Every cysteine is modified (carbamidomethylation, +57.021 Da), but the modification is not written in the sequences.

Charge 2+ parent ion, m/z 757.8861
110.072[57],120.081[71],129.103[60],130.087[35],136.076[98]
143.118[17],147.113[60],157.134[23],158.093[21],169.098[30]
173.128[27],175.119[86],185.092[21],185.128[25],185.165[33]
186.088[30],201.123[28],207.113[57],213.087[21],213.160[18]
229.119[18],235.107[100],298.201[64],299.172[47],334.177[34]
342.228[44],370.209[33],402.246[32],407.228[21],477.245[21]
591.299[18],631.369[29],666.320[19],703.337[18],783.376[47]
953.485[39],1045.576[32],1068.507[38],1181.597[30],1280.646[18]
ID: AYVLDGLHEDLNR (0.99)
Matched intensity: 52% | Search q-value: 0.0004 | Protein: Ubiquitin carboxyl-terminal hydrolase (usp-4, V6CJY2) | Residues: 452-464 | Neutral mass: 1513.758 Da | Cleavage: one end was not made by the enzyme
Fragment ions:
110.072[57] [imm. H],120.081[71] [?],129.103[60] [?],130.087[35] [?],136.076[98] [imm. Y]
143.118[17] [?],147.113[60] [?],157.134[23] [?],158.093[21] [y(1)-NH3],169.098[30] [?]
173.128[27] [?],175.119[86] [y(1)],185.092[21] [?],185.128[25] [?],185.165[33] [internal-VL-CO]
186.088[30] [?],201.123[28] [internal-LD-CO],207.113[57] [a(2)],213.087[21] [?],213.160[18] [internal-VL]
229.119[18] [internal-LD],235.107[100] [b(2)],298.201[64] [?],299.172[47] [?],334.177[34] [b(3)]
342.228[44] [?],370.209[33] [?],402.246[32] [y(3)],407.228[21] [?],477.245[21] [y(8)++]
591.299[18] [y(10)++],631.369[29] [?],666.320[19] [?],703.337[18] [?],783.376[47] [y(6)]
953.485[39] [y(8)],1045.576[32] [?],1068.507[38] [y(9)],1181.597[30] [y(10)],1280.646[18] [y(11)]

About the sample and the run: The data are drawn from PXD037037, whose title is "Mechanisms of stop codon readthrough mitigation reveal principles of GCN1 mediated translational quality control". Species listed for the study: Caenorhabditis elegans and Homo sapiens. The proteins were cleaved with trypsin. Spectra were acquired by HCD fragmentation; the instrument was Q Exactive HF.